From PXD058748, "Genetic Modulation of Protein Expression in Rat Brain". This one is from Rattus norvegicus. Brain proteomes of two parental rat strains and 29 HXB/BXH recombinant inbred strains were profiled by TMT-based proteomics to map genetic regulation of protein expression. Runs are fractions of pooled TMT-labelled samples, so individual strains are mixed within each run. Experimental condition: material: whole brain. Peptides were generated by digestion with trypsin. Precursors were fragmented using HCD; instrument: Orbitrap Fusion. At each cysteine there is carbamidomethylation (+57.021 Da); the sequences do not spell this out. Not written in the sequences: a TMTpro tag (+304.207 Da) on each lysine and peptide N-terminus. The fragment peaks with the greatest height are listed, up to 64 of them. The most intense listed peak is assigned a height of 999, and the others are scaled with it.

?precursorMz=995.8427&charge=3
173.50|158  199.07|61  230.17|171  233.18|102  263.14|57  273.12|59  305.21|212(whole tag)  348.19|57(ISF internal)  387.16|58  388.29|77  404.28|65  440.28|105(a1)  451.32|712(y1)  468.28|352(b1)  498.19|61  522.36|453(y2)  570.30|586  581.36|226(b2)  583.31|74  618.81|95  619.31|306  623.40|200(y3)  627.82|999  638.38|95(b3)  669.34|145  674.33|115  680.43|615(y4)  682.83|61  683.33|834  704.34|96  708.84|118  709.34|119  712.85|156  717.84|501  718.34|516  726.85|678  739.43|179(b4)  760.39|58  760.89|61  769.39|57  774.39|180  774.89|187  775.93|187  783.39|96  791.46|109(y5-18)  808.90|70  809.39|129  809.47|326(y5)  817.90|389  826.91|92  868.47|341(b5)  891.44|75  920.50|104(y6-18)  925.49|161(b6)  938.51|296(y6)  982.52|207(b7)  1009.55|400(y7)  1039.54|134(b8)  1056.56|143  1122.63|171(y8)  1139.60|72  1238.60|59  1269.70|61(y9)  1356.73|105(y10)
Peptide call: YIGTEGGGM(ox)DQSISFLAEEGTAK 0.99
PTMs: oxidation on M9; Elemental formula: C117[13C]14H207N27[15N]4O45S; Error: +4.3 ppm; Backbone bonds with an ion: 18 of 22; From protein: N-acetylgalactosamine kinase (Galk2, Q5XIG6); Taxon: Rattus norvegicus; Precursor neutral mass: 2984.506 Da; Residues the ladder does not order: M9-I13